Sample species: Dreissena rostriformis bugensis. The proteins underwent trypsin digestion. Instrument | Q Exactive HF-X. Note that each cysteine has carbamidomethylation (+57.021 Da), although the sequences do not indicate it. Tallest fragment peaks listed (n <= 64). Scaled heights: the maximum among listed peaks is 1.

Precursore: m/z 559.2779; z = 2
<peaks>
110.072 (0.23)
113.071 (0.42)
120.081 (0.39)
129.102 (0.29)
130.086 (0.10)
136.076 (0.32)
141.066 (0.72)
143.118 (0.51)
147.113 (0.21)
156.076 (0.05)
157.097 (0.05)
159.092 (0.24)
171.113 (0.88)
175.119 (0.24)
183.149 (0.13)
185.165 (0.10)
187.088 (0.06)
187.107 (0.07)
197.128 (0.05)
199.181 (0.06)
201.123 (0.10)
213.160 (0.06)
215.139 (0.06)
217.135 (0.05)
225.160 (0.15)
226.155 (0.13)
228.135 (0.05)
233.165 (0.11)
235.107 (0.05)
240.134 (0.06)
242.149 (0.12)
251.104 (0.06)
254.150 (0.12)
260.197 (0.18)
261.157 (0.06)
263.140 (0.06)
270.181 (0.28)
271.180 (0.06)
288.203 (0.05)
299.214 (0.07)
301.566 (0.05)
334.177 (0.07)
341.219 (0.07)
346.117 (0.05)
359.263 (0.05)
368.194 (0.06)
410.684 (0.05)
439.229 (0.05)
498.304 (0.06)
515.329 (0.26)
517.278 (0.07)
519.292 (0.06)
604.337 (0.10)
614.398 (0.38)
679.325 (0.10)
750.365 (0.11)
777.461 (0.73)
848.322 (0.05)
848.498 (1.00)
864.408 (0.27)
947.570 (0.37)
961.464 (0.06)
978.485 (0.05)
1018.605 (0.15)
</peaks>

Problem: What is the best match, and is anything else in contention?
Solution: (+43.01)-PINACCVLK - 85%

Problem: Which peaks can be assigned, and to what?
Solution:
  141.066 b1
  113.071 a1
  129.102 y1-H2O
  864.408 y7
  147.113 y1
  260.197 y2
  226.155 a2
  254.150 b2
  750.365 y6
  130.086 y1-NH3
  679.325 y5
  519.292 y4
  368.194 b3
  346.117 internal NAC
  439.229 b4
  359.263 y3